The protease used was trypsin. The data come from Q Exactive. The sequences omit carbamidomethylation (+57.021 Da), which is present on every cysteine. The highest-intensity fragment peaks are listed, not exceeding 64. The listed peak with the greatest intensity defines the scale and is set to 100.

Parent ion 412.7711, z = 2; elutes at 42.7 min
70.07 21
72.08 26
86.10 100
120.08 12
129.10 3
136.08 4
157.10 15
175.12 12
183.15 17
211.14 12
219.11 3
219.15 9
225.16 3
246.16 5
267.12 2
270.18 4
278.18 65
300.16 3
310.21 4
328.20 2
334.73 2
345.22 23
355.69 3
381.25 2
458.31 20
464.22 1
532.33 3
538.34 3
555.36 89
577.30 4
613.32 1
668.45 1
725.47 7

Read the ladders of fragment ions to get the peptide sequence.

The uncharged mass of the precursor at m/z 412.7711 (2+) is 823.528 Da.

y-ion series, C-terminus onward, starting at 19.018 (water plus a proton):
y1 175.12: +156.10 = R
y2 246.16: +71.04 = A
y3 345.22: +99.06 = V
y4 458.31: +113.09 = L/I
y5 555.36: +97.05 = P
y6 668.45: +113.09 = L/I
y7 725.47: +57.02 = G
Final y -> MH+: 99.06 = V

Here is the b series, read from the N-terminus and starting from a proton (1.007):
b? 157.10: +156.09 = possibly R, or G + V (order not shown)
b? 270.18: +113.08 = L/I

Spectrum assigned to VGLPLVAR (calc. 823.528 Da). Caveat: nothing in these steps tells L from I.

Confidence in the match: secure, 99%
Fragment ions:
70.07 imm P
72.08 imm V
86.10 imm L/I
129.10 a2
157.10 b2
175.12 y1
183.15 int(LP-CO)
211.14 int(LP)
246.16 y2
270.18 b3
278.18 y5++
310.21 int(PLV)
328.20 y3-NH3
334.73 y6++
345.22 y3
381.25 int(GLPL)
458.31 y4
538.34 y5-NH3
555.36 y5
668.45 y6
725.47 y7